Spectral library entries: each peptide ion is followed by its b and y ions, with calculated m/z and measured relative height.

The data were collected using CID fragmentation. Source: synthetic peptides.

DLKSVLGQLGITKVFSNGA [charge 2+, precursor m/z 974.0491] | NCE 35
348.151 / 3 y4; 357.213 / 4 b3; 444.245 / 8 b4; 468.761 / 2 y9++; 477.785 / 8 b9++;
495.220 / 16 y5; 497.272 / 3 y10++; 506.295 / 1 b10++; 543.314 / 12 b5; 553.814 / 3 y11++;
562.837 / 1 b11++; 594.288 / 9 y6; 613.361 / 8 b12++; 617.843 / 2 y12++; 646.354 / 9 y13++;
656.398 / 28 b6; 677.409 / 6 b13++; 702.896 / 3 y14++; 713.419 / 11 b7; 722.383 / 24 y7;
726.943 / 16 b14++; 752.430 / 3 y15++; 795.946 / 4 y16++; 800.477 / 27 b15++; 823.431 / 58 y8;
841.478 / 19 b8; 843.993 / 17 b16++; 859.994 / 20 y17++; 901.015 / 47 b17++; 916.536 / 100 y18++;
929.525 / 44 b18++; 936.515 / 28 y9; 954.562 / 34 b9; 993.536 / 52 y10; 1011.583 / 10 b10;
1106.620 / 42 y11; 1124.667 / 34 b11; 1225.715 / 17 b12; 1234.679 / 8 y12; 1291.700 / 59 y13;
1353.810 / 19 b13; 1404.785 / 32 y14; 1452.878 / 32 b14; 1503.853 / 9 y15; 1590.885 / 19 y16;
1599.947 / 12 b15; 1686.979 / 2 b16

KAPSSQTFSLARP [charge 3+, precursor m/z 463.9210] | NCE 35
172.108 / 1 y3++; 200.139 / 4 b2; 228.650 / 4 y4++; 272.172 / 10 y2; 300.161 / 2 b6++;
343.209 / 33 y3; 345.700 / 10 y6++; 350.685 / 23 b7++; 384.224 / 7 b4; 396.224 / 3 y7++;
424.219 / 33 b8++; 456.293 / 37 y4; 467.735 / 4 b9++; 471.256 / 3 b5; 503.769 / 2 y9++;
524.277 / 30 b10++; 543.325 / 42 y5; 547.285 / 3 y10++; 559.796 / 5 b11++; 595.812 / 15 y11++;
599.315 / 6 b6; 631.330 / 6 y12++; 637.846 / 100 b12++; 690.393 / 7 y6; 700.362 / 11 b7;
791.441 / 2 y7; 847.431 / 3 b8; 919.500 / 2 y8

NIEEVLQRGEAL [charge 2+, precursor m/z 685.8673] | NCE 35
203.139 / 6 y2; 228.134 / 5 b2; 357.177 / 4 b3; 389.203 / 5 y4; 486.219 / 8 b4;
491.769 / 7 b8++; 520.280 / 7 b9++; 545.304 / 17 y5; 572.304 / 3 y10++; 585.288 / 77 b5;
620.320 / 100 b11++; 628.846 / 2 y11++; 673.363 / 15 y6; 698.372 / 9 b6; 786.447 / 17 y7;
826.430 / 9 b7; 885.515 / 6 y8; 982.532 / 25 b8; 1014.558 / 6 y9; 1039.553 / 5 b9;
1143.600 / 10 y10; 1168.596 / 31 b10; 1239.633 / 3 b11

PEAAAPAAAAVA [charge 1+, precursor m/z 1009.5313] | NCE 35
369.177 / 1 b4; 440.214 / 4 b5; 537.267 / 2 b6; 570.325 / 19 y7; 608.304 / 6 b7;
641.362 / 4 y8; 679.341 / 15 b8; 750.378 / 25 b9; 783.436 / 1 y10; 821.415 / 44 b10;
920.484 / 100 b11

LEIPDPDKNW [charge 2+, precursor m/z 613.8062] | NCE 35
205.097 / 3 y1; 243.134 / 45 b2; 319.140 / 4 y2; 356.218 / 27 b3; 436.201 / 7 y7++;
447.235 / 2 y3; 492.743 / 25 y8++; 511.761 / 2 b9++; 568.298 / 8 b5; 659.315 / 15 y5;
774.342 / 1 y6; 780.377 / 1 b7; 871.394 / 100 y7; 908.472 / 7 b8; 984.479 / 9 y8;
1022.515 / 9 b9

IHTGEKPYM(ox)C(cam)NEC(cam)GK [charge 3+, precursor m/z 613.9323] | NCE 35
251.150 / 20 b2; 352.198 / 2 b3; 364.165 / 3 y3; 587.720 / 10 y9++; 651.767 / 3 y10++;
738.816 / 2 b12++; 744.799 / 27 y12++; 763.410 / 7 b7; 795.323 / 100 y13++; 847.342 / 1 b14++;
1174.433 / 2 y9

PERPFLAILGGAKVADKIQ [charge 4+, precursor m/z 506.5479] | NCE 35
147.076 / 2 y1; 227.103 / 3 b2; 260.160 / 4 y2; 314.166 / 5 b5++; 337.198 / 2 y6++;
367.221 / 10 y11+++; 370.708 / 18 b6++; 383.204 / 5 b3; 388.255 / 4 y3; 401.245 / 4 y7++;
404.915 / 4 y12+++; 406.227 / 45 b7++; 428.594 / 5 y13+++; 450.935 / 2 b13+++; 462.769 / 30 b8++;
465.274 / 9 y9++; 466.289 / 6 y14+++; 483.957 / 6 b14+++; 493.785 / 92 y10++; 519.311 / 17 b9++;
545.979 / 2 b16+++; 547.821 / 4 b10++; 550.327 / 100 y11++; 574.320 / 19 y5; 576.332 / 5 b11++;
588.677 / 2 b17+++; 599.696 / 7 y17+++; 606.869 / 24 y12++; 611.851 / 6 b12++; 626.372 / 9 b18+++;
627.325 / 11 b5; 642.388 / 21 y13++; 642.711 / 47 y18+++; 673.388 / 15 y6; 675.898 / 7 b13++;
698.930 / 3 y14++; 725.432 / 2 b14++; 740.409 / 10 b6; 760.951 / 1 b15++; 801.483 / 1 y7;
811.446 / 32 b7; 818.464 / 2 b16++; 882.512 / 4 b17++; 924.530 / 18 b8; 1222.694 / 1 b12

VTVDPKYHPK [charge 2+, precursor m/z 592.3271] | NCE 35
201.123 / 10 b2; 244.166 / 25 y2; 381.224 / 3 y3; 385.221 / 41 y6++; 415.219 / 30 b4;
442.735 / 6 y7++; 470.748 / 3 b8++; 492.269 / 27 y8++; 512.271 / 1 b5; 519.274 / 2 b9++;
542.793 / 27 y9++; 544.288 / 8 y4; 640.366 / 1 b6; 672.383 / 3 y5; 769.436 / 100 y6;
803.430 / 4 b7; 884.462 / 15 y7; 940.489 / 57 b8; 983.531 / 11 y8

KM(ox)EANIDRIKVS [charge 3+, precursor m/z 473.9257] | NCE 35
205.118 / 9 y2; 301.703 / 21 y5++; 333.213 / 3 y3; 359.216 / 2 y6++; 405.180 / 2 b3;
409.689 / 2 b7++; 415.758 / 3 y7++; 487.740 / 3 b8++; 508.298 / 10 y9++; 544.282 / 22 b9++;
572.820 / 31 y10++; 590.260 / 12 b5; 602.398 / 5 y5; 608.329 / 53 b10++; 646.337 / 100 y11++;
657.864 / 52 b11++; 717.425 / 9 y6; 818.371 / 7 b7; 1087.556 / 3 b9

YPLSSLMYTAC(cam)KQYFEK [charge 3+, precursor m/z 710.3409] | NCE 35
261.123 / 7 b2; 276.155 / 1 y2; 374.207 / 4 b3; 423.224 / 1 y3; 461.239 / 3 b4;
501.739 / 2 y7++; 537.258 / 4 y8++; 548.271 / 2 b5; 586.287 / 2 y4; 587.782 / 5 y9++;
661.356 / 3 b6; 669.313 / 4 y10++; 734.834 / 10 y11++; 772.368 / 3 b13++; 791.376 / 9 y12++;
792.396 / 6 b7; 834.892 / 27 y13++; 842.441 / 3 y6; 878.408 / 76 y14++; 927.434 / 4 b15++;
934.950 / 100 y15++; 955.459 / 2 b8; 983.476 / 32 y16++; 991.955 / 1 b16++; 1002.471 / 4 y7;
1073.508 / 2 y8; 1174.556 / 2 y9

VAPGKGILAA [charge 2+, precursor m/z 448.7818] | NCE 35
171.113 / 4 b2; 363.729 / 100 y8++; 399.248 / 1 y9++; 404.258 / 5 b9++; 726.451 / 12 y8